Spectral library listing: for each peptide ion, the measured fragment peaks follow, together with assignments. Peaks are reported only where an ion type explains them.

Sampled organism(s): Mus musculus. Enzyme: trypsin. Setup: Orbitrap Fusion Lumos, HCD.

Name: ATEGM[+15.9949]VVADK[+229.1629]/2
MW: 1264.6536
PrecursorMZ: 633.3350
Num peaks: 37
145.097 5 a2
155.081 7 b2-H2O
173.092 5 b2
187.071 2 internal-EG
205.064 12 internal-GM[+15.9949]
213.087 3 internal-TE-H2O
219.116 4 internal-M[+15.9949]V-CO
230.170 18 intact tag
231.097 3 internal-TE
247.111 2 internal-M[+15.9949]V
270.109 3 internal-TEG-H2O
284.124 4 b3-H2O
288.119 6 internal-TEG
304.133 6 internal-GM[+15.9949]V
316.096 20 internal-EGM[+15.9949]-H2O
334.107 12 internal-EGM[+15.9949]
341.146 5 b4-H2O
359.156 7 b4
376.276 58 y1
433.175 3 internal-EGM[+15.9949]V
435.155 3 internal-TEGM[+15.9949]
442.193 5 b5-CH4SO
488.181 7 b5-H2O
491.303 30 y2
506.192 5 b5
541.262 6 b6-CH4SO
544.330 2 y3-H2O
562.340 100 y3
587.250 4 b6-H2O
640.330 3 b7-CH4SO
661.408 93 y4
760.477 43 y5
843.513 7 y6-CH4SO
900.535 18 y7-CH4SO
907.513 2 y6
964.533 5 y7
1029.578 3 y8-CH4SO
Posterior probability: 0.99

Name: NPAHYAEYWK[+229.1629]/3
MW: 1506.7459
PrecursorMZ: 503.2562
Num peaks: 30
136.076 72 immonium Y
159.092 53 immonium W
195.076 3 b2-NH3
209.103 4 internal-AH
212.103 6 b2
230.170 21 intact tag
266.114 3 b3-NH3
273.135 4 internal-HY-CO
273.168 12 y2-NH3++
283.140 3 b3
301.130 8 internal-HY
306.156 6 internal-PAH
372.167 7 internal-AHY
376.276 100 y1
392.204 5 a4
403.172 5 b4-NH3
420.199 9 b4
469.219 3 internal-PAHY
501.209 6 internal-HYAE
540.256 3 internal-PAHYA
555.268 3 a5
562.355 52 y2
566.235 4 b5-NH3
583.262 4 b5
637.273 4 b6-NH3
654.299 5 b6
669.297 3 internal-PAHYAE
725.417 8 y3
766.317 3 b7-NH3
783.341 7 b7
Posterior probability: 0.99

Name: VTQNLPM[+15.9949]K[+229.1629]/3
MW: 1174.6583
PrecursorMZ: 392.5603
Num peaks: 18
173.128 16 a2
183.113 8 b2-H2O
201.123 5 b2
230.170 47 intact tag
278.686 22 y3-CH4SO++
310.685 25 y3++
311.171 9 b3-H2O
344.156 20 internal-TQN
356.193 4 internal-QNL
376.276 81 y1
443.225 4 b4
457.241 4 internal-TQNL
459.313 78 y2-CH4SO
523.311 23 y2
556.366 100 y3-CH4SO
620.364 29 y3
669.449 4 y4-CH4SO
783.493 4 y5-CH4SO
Posterior probability: 0.99

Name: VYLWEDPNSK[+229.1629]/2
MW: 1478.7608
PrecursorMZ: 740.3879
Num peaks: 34
136.076 14 immonium Y
159.092 14 immonium W
185.092 1 internal-DP-CO
212.103 1 internal-PN
213.087 1 internal-DP
230.170 12 intact tag
235.144 34 a2
249.160 3 internal-YL-CO
263.139 32 b2
272.176 6 internal-LW-CO
277.155 1 internal-YL
288.134 1 internal-WE-CO
300.171 8 internal-LW
316.129 4 internal-WE
376.223 5 b3
376.276 10 y1
429.213 2 internal-LWE
431.156 3 internal-WED
445.297 1 y2-H2O
463.308 12 y2
560.324 3 y3-NH3
562.302 2 b4
577.350 9 y3
592.275 1 internal-YLWE
656.393 3 y4-H2O
657.376 4 y4-NH3
674.403 100 y4
771.420 1 y5-H2O
772.403 1 y5-NH3
789.430 19 y5
900.461 4 y6-H2O
918.472 16 y6
1104.550 8 y7
1217.634 2 y8
Posterior probability: 0.99